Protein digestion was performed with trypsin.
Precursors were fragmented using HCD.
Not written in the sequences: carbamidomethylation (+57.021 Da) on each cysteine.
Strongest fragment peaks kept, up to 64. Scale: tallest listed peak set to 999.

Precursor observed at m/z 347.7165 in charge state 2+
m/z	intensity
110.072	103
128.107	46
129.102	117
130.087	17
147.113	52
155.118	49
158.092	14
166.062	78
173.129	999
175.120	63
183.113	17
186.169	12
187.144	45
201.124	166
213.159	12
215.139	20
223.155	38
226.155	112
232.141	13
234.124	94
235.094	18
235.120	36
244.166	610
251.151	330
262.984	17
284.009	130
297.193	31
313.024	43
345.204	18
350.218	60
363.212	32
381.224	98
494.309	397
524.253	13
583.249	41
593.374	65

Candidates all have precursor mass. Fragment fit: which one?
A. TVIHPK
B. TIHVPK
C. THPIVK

A
b and y ions that find a matching peak: 7 for A, 5 for B and 3 for C.

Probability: 95%
Marked peaks: 147.113 [y1] | 244.166 [y2] | 381.224 [y3] | 494.309 [y4] | 593.374 [y5] | 297.193 [y5++] | 201.124 [b2] | 129.102 [y1-H2O] | 130.087 [y1-NH3] | 226.155 [y2-H2O] | 363.212 [y3-H2O] | 183.113 [b2-H2O] | 173.129 [a2] | 213.159 [internal-VI] | 223.155 [internal-IH-CO] | 235.120 [internal-HP] | 251.151 [internal-IH] | 350.218 [internal-VIH] | 110.072 [immonium H]